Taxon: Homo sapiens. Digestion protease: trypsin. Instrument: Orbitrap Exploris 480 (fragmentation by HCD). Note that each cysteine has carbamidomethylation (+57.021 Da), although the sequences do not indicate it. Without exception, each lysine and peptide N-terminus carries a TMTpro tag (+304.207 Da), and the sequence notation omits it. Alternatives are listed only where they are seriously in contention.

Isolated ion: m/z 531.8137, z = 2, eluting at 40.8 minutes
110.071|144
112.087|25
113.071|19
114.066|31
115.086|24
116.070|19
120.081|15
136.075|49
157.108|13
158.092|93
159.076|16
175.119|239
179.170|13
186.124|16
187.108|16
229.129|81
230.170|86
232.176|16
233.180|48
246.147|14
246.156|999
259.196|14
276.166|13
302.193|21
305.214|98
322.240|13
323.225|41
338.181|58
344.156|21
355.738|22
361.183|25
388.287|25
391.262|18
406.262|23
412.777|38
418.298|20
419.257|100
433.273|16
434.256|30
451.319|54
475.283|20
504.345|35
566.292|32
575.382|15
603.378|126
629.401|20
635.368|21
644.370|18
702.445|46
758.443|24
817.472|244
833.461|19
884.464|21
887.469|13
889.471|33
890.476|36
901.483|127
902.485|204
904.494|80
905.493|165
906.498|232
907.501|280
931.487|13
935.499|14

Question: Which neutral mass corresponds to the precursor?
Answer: The neutral mass is 1061.613 Da, from (m/z − 1.00728) × 2.

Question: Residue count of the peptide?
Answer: Residues: 7.

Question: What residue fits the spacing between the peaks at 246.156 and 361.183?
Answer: The gap amounts to 115.027; the matching residue is aspartate (D) at residue mass 115.027.

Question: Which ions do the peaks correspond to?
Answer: 175.119: y1, 246.156: y2, 361.183: y3, 644.370: y6, 419.257: b1, 603.378: b3, 702.445: b4, 817.472: b5, 157.108: y1-H2O, 158.092: y1-NH3, 229.129: y2-NH3, 344.156: y3-NH3, 391.262: a1, 504.345: a2, 575.382: a3, 112.087: immonium R-NH3, 305.214: tag ion

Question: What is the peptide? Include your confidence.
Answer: NLAVDAR [95%]

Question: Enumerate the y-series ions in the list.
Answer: y1, y2, y3 and y6.

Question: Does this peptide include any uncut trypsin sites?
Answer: No, none.